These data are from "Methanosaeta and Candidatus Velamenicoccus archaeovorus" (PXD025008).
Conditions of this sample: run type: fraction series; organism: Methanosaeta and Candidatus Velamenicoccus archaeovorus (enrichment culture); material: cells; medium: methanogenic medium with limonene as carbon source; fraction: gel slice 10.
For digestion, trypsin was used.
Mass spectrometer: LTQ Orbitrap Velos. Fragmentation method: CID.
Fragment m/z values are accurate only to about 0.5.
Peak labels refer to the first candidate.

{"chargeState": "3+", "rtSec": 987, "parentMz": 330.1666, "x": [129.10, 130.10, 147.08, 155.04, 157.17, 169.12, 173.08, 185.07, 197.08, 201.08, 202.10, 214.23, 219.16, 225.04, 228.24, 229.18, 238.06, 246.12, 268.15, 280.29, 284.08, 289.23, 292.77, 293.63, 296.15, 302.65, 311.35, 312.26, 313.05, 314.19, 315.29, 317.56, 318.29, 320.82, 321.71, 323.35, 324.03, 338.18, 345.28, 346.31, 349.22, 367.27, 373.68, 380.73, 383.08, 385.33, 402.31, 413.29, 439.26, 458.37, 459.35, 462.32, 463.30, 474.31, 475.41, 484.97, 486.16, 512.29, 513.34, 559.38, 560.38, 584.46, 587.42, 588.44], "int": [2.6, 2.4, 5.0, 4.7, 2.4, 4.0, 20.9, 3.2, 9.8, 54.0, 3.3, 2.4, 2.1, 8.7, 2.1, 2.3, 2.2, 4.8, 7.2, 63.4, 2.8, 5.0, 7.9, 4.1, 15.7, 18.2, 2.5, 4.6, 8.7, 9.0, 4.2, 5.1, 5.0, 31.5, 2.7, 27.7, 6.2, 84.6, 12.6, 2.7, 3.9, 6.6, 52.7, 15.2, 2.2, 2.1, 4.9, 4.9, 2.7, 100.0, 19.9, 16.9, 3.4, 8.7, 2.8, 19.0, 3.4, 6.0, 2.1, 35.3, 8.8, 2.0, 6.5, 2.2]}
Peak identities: 338.18 y2 +YR, 302.65 y4++ +EH, 373.68 y6++ +AA, 314.19 b3 +ELA, 385.33 b4 +A, 225.04 b2-H2O, 296.15 b3-H2O
Best match: ELAAEHYR
Reliability: 95%
Modified residues: none | Molecular formula: C43H65N13O14 | Mass error: +0.6 ppm | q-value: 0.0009 | Observed mass: 987.478 Da | Order taken from the database: E1-L2, E5-H6, Y7-R8